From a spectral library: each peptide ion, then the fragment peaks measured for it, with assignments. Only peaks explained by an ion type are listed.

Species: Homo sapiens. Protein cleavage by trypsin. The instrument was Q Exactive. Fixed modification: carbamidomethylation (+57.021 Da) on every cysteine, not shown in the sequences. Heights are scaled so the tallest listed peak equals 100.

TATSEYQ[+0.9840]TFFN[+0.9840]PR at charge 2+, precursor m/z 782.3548
136.0758;4.2 imm(Y)
145.0974;9.9 a2
171.0764;20.1 int. TS-H2O
173.0923;13.6 b2
175.1193;11.5 y1
189.0871;2.3 int. TS
255.1448;3.8 y2-NH3
256.1289;1.8 b3-H2O
272.1716;100.0 y2
274.1391;3.3 b3
343.1613;1.6 b4-H2O
472.2039;1.9 b5-H2O
681.3372;2.0 y5
911.4228;7.9 y7
1074.4896;15.8 y8
1203.5348;3.8 y9
1290.5656;5.1 y10
1391.6050;1.6 y11
Reliability: very strong, 98%